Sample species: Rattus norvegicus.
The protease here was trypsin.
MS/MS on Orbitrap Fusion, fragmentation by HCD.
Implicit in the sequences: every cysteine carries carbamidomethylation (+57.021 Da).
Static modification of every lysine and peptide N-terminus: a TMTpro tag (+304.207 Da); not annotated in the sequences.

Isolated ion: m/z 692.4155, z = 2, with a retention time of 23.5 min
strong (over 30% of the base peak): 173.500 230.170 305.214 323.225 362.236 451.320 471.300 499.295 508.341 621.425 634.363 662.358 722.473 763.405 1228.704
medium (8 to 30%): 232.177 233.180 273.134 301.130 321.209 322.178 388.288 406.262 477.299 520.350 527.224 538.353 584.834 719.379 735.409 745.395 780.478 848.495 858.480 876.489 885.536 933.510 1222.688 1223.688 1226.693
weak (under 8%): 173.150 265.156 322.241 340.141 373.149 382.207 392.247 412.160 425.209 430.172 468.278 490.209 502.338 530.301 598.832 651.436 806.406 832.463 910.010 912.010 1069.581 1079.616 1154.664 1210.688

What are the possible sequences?
GHYTIGK 0.99

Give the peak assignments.
451.320 [y1 +K], 508.341 [y2 +G], 621.425 [y3 +I], 722.473 [y4 +T], 885.536 [y5 +Y], 362.236 [b1 +G], 499.295 [b2 +H], 662.358 [b3 +Y], 763.405 [b4 +T], 382.207 [b4 2+], 876.489 [b5 +I], 933.510 [b6 +G], 745.395 [b4-H2O], 858.480 [b5-H2O], 471.300 [a2], 634.363 [a3], 735.409 [a4], 848.495 [a5], 273.134 [int HY-CO], 301.130 [int HY], 305.214 [tag ion]

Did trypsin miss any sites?
No missed sites.